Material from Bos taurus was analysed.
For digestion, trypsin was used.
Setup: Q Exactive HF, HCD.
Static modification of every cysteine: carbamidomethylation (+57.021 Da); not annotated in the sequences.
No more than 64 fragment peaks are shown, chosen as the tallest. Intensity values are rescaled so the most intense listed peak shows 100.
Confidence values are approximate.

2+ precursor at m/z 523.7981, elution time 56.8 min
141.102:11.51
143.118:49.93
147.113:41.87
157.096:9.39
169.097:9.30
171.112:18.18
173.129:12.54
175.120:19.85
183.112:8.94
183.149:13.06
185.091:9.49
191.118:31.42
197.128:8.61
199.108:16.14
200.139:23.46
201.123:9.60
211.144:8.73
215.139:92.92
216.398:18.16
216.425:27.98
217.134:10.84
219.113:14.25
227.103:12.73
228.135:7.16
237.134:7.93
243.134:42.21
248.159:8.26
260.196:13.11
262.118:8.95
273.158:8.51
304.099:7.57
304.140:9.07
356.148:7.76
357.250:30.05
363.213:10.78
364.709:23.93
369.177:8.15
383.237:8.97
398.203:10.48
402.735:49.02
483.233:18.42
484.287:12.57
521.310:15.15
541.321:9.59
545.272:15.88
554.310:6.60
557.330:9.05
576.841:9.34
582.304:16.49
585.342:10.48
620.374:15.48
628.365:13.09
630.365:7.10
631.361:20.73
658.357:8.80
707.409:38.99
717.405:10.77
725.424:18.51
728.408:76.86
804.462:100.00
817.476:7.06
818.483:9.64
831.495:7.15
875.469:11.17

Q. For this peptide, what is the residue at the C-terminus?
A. That is lysine (K).

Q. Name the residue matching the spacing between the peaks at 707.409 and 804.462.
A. They sit 97.053 apart, and that matches proline (P) (residue mass 97.053).

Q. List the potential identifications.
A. IEPSVNFLK [99%]

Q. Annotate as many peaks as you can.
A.
y1 147.113
a2 215.139
b2 243.134
y2 260.196
internal PSVN 398.203
y7^2 402.735
y4 521.310
internal PSVNF 545.272
y5 620.374
internal PSVNFL 658.357
y6 707.409
y7 804.462

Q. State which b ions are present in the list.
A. b2.

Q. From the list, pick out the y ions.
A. y1, y2, y4, y5, y6 and y7.

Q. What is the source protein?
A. LMAN2 protein (LMAN2, A6QP36), residues 295 to 303.